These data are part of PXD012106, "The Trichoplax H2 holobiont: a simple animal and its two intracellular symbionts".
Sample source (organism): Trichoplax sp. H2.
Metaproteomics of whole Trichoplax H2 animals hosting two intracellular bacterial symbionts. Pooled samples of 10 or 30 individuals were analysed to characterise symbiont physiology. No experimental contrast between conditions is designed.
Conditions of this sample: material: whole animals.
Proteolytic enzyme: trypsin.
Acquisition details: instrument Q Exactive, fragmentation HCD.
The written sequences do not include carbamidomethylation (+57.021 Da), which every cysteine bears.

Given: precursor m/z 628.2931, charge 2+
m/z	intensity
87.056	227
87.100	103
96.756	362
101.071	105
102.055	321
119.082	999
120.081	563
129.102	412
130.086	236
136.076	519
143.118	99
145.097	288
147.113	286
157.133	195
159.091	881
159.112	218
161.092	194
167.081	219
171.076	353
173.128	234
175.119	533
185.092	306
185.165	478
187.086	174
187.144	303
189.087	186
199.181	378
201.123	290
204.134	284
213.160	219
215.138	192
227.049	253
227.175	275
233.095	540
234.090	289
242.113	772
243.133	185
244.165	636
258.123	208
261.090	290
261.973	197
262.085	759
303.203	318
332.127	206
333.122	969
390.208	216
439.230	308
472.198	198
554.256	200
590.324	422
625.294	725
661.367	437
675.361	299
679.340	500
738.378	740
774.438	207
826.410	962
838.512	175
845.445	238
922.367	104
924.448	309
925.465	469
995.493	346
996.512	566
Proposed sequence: EMAWIADTYR, 99%
Mods: none | Calculated monoisotopic mass: 1254.5703 Da | Precursor mass error: +1.1 ppm | Bonds covered: 7 of 9 | Neutral mass: 1254.572 Da | Stretches of unproven order: E1-M2, T8-Y9
Ion assignments: 102.055 a1; 136.076 imm(Y); 159.091 imm(W); 175.119 y1; 233.095 a2; 261.090 b2; 332.127 b3; 439.230 y3; 554.256 y4; 625.294 y5; 738.378 y6; 924.448 y7; 995.493 y8